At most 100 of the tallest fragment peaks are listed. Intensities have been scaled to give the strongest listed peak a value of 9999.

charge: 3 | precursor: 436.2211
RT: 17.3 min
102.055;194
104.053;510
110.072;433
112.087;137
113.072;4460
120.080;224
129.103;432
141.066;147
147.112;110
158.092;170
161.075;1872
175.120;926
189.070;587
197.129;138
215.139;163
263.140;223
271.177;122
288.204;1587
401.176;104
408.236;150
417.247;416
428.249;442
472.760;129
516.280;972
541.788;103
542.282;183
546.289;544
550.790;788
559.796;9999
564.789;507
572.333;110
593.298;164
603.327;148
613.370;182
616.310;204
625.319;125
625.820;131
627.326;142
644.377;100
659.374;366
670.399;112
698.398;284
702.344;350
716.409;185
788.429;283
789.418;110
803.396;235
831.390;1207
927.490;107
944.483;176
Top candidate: GMSSRELEEIR (99%)
Theoretical neutral mass: 1305.6347 Da | Mass error: +5.2 ppm | Bonds covered: 9 of 10 | From protein: 4-hydroxy-tetrahydrodipicolinate reductase (dapB, A0A1M6B6A5) | Neutral mass: 1305.641 Da | Peptide ends: one end was not made by the enzyme
Marked peaks:
mz,ion
559.796,y9++
161.075,a2
288.204,y2
516.280,y8++
175.120,y1
550.790,y9-H2O++
189.070,b2
546.289,y4
104.053,Imm-M
417.247,y3
659.374,y5
616.310,y10-H2O++
102.055,Imm-E
158.092,y1-NH3
112.087,Imm-R-NH3
625.820,y10++ isotope
472.760,y7++
625.319,y10++
271.177,y2-NH3
927.490,y7-NH3

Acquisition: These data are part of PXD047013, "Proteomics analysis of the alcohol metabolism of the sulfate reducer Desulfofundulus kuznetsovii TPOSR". The biological source of the sample is Desulfofundulus sp. TPOSR. Sample details: strain: TPOSR (DSM 110707); genome: GCF_011393055.1; material: cells; time: mid-exponential phase. The sample was digested using trypsin. Precursors were fragmented using HCD; instrument: Orbitrap Exploris 480.